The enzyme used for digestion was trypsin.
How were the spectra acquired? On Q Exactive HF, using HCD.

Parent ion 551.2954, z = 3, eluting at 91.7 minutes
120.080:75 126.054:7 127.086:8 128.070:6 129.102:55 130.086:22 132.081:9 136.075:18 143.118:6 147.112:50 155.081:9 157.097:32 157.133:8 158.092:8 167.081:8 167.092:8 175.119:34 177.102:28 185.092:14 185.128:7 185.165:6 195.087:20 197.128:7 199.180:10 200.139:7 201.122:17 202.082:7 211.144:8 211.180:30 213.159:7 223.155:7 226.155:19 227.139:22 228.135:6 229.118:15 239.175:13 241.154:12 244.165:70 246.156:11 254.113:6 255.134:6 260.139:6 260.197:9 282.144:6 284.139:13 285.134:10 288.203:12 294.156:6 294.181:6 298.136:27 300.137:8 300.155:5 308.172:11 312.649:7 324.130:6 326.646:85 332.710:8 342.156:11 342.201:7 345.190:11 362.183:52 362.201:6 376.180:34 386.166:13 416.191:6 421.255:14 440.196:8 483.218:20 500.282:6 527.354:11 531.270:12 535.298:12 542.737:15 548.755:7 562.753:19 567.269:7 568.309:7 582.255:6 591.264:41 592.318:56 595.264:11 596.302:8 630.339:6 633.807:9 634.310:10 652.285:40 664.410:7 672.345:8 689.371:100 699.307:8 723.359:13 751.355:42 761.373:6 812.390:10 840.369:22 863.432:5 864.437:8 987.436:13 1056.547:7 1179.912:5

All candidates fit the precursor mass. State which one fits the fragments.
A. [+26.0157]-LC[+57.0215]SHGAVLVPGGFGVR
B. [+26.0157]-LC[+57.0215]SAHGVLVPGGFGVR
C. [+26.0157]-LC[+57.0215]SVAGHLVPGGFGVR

(B)
The b and y ions that match come to 11 for A, 13 for B and 9 for C.

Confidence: highly likely
Marked peaks: y1 (175.12) | y5 (535.30) | y6 (592.32) | y7 (689.37) | y7 2+ (345.19) | b2 (300.14) | b5 (595.26) | b5 2+ (298.14) | b6 (652.29) | b6 2+ (326.65) | b7 (751.36) | b7 2+ (376.18) | b8 (864.44) | y1-NH3 (158.09) | y7-NH3 (672.35) | b4-H2O (440.20) | a5 (567.27) | a7 (723.36) | internal HGV (294.16) | internal PGGFG (416.19) | Imm-F (120.08)